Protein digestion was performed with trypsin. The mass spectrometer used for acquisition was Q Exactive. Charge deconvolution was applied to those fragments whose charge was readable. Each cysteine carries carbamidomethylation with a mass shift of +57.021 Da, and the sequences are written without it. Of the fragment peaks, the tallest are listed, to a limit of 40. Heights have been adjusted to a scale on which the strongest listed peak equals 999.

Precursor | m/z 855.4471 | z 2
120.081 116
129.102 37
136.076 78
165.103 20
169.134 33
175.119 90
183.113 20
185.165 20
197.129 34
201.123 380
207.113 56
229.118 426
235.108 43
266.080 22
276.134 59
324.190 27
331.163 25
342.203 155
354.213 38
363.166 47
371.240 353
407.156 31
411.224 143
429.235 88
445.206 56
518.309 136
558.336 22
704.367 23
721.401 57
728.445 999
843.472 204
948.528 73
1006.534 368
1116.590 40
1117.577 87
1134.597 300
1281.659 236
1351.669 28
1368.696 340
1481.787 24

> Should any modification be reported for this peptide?
Modifications to report: none.

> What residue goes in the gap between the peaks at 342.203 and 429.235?
The spacing comes out at 87.032. That corresponds to serine (S), residue mass 87.032.

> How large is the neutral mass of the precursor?
With 1.00728 as the proton mass, (m/z − 1.00728) × 2 = 1708.880 Da.

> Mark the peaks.
120.081 = immonium F, 136.076 = immonium Y, 169.134 = internal PV-28, 175.119 = y1, 197.129 = internal PV, 201.123 = a2, 207.113 = internal SF-28, 229.118 = b2, 235.108 = internal SF, 276.134 = internal FQ, 324.190 = b3-18, 342.203 = b3, 354.213 = y3-17, 363.166 = internal SFQ, 371.240 = y3, 407.156 = internal QYD, 411.224 = b4-18, 429.235 = b4, 518.309 = y4, 704.367 = b6, 728.445 = y6, 843.472 = y7, 1006.534 = y8, 1116.590 = y9-18, 1117.577 = y9-17, 1134.597 = y9, 1281.659 = y10, 1351.669 = y11-17, 1368.696 = y11, 1481.787 = y12

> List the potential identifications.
{"DLLSFQYDPIFPVR": "99%"}

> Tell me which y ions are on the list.
y1, y3, y4, y6, y7, y8, y9, y10, y11 and y12.

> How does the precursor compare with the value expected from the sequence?
The calculated value is m/z 855.4485, and the resulting error is -1.6 ppm.

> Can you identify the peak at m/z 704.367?
The peak at m/z 704.367 is the ion b6, which here means the first 6 residues (DLLSFQ), charge 1+.